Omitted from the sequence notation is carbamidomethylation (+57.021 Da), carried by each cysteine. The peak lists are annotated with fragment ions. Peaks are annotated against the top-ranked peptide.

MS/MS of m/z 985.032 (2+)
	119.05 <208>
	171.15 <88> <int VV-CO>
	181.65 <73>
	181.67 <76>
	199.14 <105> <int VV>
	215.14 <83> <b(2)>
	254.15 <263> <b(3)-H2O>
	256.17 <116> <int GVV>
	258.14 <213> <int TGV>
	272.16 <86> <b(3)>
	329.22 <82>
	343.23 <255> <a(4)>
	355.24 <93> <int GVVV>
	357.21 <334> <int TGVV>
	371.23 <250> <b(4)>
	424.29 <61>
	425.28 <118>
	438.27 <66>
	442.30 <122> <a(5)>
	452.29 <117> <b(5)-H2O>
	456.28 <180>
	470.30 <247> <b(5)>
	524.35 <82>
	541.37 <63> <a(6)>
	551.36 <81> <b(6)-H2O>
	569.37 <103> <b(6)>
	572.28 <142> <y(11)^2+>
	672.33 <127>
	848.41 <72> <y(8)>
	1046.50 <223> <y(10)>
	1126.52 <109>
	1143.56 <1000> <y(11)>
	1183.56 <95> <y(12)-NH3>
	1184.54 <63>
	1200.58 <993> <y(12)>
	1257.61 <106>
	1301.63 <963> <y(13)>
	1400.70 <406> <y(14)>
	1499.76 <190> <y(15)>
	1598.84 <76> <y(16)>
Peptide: LTGVVVVTGPPTGGLTQCGR (almost certain, 99%)
PTMs: only the fixed ones | Calculated monoisotopic mass: 1968.0462 Da | Source protein: Mycolipanoate synthase (msl3, A0A089QRB9)

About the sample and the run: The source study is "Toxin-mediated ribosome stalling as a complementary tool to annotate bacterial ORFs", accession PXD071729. The sample was sourced from Mycobacterium tuberculosis H37Rv. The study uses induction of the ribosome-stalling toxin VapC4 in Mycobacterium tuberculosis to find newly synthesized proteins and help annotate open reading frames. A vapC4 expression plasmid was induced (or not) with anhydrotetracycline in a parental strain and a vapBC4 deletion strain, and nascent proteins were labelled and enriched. Proteins were proteolysed with trypsin. Recorded on Orbitrap Eclipse.